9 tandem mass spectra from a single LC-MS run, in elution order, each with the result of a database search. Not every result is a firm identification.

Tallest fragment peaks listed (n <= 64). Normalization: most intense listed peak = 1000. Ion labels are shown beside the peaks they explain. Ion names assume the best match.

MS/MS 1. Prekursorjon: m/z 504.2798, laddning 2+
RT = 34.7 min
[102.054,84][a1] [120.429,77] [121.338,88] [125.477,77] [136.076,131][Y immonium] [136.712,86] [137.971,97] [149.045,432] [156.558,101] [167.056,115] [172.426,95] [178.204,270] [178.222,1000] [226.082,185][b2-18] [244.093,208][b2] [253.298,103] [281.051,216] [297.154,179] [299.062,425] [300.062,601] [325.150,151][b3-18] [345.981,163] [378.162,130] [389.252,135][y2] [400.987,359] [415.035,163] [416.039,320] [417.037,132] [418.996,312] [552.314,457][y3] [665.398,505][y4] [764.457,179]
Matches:
1) ENVLYK[GG]K (80%)
2) ENVLYKK[GG] (15%)
The site of the modification is ambiguous.
Protein's organism: Homo sapiens

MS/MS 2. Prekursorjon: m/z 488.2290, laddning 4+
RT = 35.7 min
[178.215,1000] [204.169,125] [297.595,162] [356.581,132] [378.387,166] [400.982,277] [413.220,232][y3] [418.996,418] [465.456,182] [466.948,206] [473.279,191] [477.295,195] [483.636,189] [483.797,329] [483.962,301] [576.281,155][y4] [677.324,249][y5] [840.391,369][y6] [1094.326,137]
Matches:
1) HGK[GG]NC[Carbamidomethyl]TAGAVYTYHEK (90%)
Theoretical neutral mass: 1948.8850 Da
Protein's organism: Homo sapiens

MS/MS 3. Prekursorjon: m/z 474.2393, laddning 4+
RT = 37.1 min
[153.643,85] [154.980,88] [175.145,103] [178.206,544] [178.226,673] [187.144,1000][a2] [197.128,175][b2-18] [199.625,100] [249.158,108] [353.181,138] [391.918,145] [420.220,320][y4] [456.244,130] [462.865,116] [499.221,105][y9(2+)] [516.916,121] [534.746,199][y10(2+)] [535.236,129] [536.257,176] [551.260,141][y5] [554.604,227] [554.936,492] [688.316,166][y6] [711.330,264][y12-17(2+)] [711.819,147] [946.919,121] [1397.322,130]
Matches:
1) TLQIQK[GG]AHGDHMASSR (90%)
Theoretical neutral mass: 1892.9275 Da
Protein's organism: Homo sapiens

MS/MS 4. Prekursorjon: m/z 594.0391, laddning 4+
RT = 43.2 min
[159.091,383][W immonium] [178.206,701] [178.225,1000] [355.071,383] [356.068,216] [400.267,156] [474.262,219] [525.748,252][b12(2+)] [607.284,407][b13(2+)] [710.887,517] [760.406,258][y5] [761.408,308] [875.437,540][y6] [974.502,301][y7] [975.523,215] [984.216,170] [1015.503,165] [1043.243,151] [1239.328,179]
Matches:
1) HKEPGSGSGGGVYWVDSQQK[GG]R (90%)
Theoretical neutral mass: 2372.1258 Da
Protein's organism: Homo sapiens

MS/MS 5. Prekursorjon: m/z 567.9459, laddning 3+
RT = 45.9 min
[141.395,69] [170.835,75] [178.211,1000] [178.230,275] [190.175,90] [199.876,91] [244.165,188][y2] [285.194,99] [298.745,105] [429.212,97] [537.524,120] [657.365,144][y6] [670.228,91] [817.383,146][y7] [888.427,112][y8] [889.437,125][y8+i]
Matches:
1) QDLSK[GG]QAC[Carbamidomethyl]EGNLPK (90%)
Theoretical neutral mass: 1700.8152 Da
Protein's organism: Homo sapiens

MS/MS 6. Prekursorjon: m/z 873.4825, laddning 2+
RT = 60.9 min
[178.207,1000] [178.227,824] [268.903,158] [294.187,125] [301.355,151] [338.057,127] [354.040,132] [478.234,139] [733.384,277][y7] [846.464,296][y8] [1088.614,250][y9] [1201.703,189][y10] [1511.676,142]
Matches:
1) LTMAQLK[GG]ISQGNISK (90%)
Theoretical neutral mass: 1744.9506 Da
Protein's organism: Homo sapiens

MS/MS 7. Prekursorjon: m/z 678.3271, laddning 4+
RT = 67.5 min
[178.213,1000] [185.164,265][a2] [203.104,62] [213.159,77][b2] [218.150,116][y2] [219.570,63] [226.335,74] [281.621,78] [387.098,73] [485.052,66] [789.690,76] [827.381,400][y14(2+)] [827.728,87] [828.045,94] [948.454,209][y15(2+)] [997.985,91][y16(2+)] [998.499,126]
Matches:
1) VIEC[Carbamidomethyl]DVVK[GG]DYAFVHMEKEADAK (55%)

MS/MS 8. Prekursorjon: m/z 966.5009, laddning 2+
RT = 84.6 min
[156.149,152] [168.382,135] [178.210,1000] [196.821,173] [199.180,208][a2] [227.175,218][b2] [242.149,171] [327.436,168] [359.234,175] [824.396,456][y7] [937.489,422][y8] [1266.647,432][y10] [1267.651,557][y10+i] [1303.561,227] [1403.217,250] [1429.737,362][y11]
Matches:
1) ILEFYSK[GG]LGC[Carbamidomethyl]FEIAK (90%)
Theoretical neutral mass: 1930.9863 Da
Protein's organism: Homo sapiens

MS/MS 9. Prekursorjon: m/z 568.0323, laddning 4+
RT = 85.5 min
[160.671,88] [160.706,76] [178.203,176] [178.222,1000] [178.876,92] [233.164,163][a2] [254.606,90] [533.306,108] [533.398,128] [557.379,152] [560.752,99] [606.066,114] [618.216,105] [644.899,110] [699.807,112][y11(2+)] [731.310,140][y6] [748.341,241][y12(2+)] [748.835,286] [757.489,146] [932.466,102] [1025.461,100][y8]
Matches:
1) FLTGIK[GG]PPEFFFHC[Carbamidomethyl]MAGR (60%)

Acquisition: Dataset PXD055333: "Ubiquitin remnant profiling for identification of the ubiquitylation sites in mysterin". Sample organism: Homo sapiens. Conditions of this sample: strain: HEK293T; material: cells; genotype: mysterin RING finger mutant (H4014N) overexpression; extract: K-ε-GG ubiquitin remnant peptide enrichment. enzyme=trypsin. Spectra were recorded on Orbitrap Fusion Lumos using HCD fragmentation.